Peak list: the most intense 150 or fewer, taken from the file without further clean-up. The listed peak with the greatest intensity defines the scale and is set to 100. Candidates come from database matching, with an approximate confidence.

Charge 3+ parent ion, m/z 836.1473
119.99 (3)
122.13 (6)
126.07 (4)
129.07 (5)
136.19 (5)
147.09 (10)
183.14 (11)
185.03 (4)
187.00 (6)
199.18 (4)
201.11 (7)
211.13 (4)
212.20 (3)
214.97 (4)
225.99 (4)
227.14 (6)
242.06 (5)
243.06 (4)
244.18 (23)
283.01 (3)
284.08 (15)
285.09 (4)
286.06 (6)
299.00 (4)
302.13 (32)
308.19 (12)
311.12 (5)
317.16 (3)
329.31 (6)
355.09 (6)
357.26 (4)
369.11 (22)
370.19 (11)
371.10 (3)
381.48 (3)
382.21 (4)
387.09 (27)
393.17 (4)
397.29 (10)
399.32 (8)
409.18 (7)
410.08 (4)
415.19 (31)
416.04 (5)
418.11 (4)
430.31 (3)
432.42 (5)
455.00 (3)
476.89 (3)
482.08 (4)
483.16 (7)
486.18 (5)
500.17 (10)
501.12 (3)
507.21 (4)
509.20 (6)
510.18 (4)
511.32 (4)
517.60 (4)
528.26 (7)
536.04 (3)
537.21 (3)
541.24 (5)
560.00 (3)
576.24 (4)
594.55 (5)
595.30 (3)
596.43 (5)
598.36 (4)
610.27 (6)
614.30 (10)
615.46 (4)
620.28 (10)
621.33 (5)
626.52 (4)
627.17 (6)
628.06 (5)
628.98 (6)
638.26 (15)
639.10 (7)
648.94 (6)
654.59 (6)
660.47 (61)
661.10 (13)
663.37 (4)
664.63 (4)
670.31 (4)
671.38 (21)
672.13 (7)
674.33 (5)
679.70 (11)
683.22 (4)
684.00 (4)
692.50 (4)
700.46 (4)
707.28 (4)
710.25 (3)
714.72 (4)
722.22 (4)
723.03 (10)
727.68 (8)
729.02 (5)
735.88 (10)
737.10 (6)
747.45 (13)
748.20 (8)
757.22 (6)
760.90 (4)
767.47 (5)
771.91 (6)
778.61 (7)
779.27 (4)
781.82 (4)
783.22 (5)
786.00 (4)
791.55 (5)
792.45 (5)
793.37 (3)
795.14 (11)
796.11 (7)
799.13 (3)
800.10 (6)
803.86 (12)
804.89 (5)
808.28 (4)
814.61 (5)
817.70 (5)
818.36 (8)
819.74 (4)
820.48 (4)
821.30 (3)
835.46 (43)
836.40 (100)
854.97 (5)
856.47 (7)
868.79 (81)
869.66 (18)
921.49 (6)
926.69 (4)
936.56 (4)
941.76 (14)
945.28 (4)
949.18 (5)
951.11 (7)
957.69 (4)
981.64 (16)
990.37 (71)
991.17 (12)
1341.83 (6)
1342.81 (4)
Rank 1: EGDIIPPLTGATPPLIGHLKLEPK, probability 0.99
PTMs: none | Chemical formula: C116H192N28O33 | Theoretical neutral mass: 2505.4207 Da | Matched intensity: 26% | Cleavages seen: 11 of 23 | Measured neutral mass: 2505.420 Da
Matched peaks: 990.37 y19^2, 660.47 y19^3, 302.13 b3, 415.19 b4, 244.18 y2, 671.38 y12^2 or b14-H2O^2, 284.08 b3-H2O, 941.76 y18^2, 147.09 y1, 614.30 y5, 735.88 y21^3, 397.29 b4-H2O, 727.68 y6, 528.26 b5, 921.49 y8, 1341.83 y12, 416.04 b4 iso1, 936.56 b9, 615.46 y5 iso1, 1342.81 y12 iso1

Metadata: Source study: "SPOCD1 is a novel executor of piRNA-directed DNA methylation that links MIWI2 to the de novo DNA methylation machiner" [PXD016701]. The sample derives from Mus musculus. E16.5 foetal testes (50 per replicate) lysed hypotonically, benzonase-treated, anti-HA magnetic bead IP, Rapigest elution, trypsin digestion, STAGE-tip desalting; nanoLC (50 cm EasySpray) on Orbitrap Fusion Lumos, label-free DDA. The proteins had been digested by trypsin. How were the spectra acquired? On Orbitrap Fusion Lumos, using HCD. MS2 resolution: low (0.5 m/z tolerance).